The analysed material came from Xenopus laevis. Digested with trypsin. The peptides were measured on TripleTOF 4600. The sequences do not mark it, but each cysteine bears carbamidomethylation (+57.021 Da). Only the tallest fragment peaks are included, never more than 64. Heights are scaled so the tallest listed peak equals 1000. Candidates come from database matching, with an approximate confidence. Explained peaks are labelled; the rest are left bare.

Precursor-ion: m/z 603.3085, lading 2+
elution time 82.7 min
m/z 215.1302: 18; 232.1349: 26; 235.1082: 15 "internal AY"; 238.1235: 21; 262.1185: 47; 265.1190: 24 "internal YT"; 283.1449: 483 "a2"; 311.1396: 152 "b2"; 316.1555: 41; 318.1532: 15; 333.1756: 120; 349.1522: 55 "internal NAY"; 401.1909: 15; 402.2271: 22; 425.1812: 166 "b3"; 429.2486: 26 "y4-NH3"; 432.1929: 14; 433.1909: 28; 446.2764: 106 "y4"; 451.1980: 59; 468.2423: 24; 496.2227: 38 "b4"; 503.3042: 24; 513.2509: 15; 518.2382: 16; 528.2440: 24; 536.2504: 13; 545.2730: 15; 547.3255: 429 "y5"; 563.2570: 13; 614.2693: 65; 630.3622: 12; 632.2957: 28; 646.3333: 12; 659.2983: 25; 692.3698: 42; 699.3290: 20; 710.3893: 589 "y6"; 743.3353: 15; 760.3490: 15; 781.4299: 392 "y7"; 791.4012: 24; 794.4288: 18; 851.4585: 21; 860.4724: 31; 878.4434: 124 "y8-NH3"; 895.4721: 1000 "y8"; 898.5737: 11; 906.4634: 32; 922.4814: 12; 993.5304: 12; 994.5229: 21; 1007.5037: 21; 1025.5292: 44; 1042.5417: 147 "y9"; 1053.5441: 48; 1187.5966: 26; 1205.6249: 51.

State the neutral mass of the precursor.
1204.602 Da, calculated as (m/z − 1.00728) × 2.

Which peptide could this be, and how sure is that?
YFNAYTITGR
Conf.: near certain, 99%

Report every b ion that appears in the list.
b2, b3 and b4.

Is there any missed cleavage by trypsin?
None were missed.